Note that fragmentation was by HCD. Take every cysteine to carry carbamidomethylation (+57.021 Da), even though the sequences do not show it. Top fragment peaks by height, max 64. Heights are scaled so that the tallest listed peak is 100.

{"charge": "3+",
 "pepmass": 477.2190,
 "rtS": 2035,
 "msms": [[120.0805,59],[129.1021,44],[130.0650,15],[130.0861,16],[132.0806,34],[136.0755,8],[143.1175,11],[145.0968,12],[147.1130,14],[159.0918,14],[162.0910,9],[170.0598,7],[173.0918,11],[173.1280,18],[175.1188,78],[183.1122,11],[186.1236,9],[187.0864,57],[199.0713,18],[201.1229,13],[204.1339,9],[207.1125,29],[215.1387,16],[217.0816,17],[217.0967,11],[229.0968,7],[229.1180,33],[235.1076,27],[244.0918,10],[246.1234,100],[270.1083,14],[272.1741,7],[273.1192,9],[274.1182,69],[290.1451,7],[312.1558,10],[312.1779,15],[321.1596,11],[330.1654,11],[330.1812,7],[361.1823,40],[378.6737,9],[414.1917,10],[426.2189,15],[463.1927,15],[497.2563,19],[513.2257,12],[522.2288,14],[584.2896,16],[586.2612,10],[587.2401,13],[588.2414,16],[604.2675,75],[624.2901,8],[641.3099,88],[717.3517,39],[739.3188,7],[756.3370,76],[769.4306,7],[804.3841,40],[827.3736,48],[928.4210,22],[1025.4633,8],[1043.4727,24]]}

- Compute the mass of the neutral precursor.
  1428.635 Da, found by subtracting 1.00728 from the m/z and multiplying the difference by 3.

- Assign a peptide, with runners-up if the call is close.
  SWIDTADGSANHR, 99%

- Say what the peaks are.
  145.10 int. TA-CO, 159.09 imm. W, 173.09 int. TA, 175.12 y1, 199.07 int. DT-H2O, 201.12 int. ID-CO, 217.08 int. DT, 229.12 int. ID, 244.09 int. ADG, 246.12 a2, 273.12 int. SAN, 274.12 b2, 312.16 y6-H2O^2+, 312.18 y2, 321.16 y6^2+, 330.17 int. IDT, 378.67 y7^2+, 414.19 y8^2+, 426.22 y3, 497.26 y4, 513.23 y10-H2O^2+, 522.23 y10^2+, 584.29 y5, 624.29 y6-NH3, 641.31 y6, 756.34 y7, 827.37 y8, 928.42 y9

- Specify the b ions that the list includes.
  b2.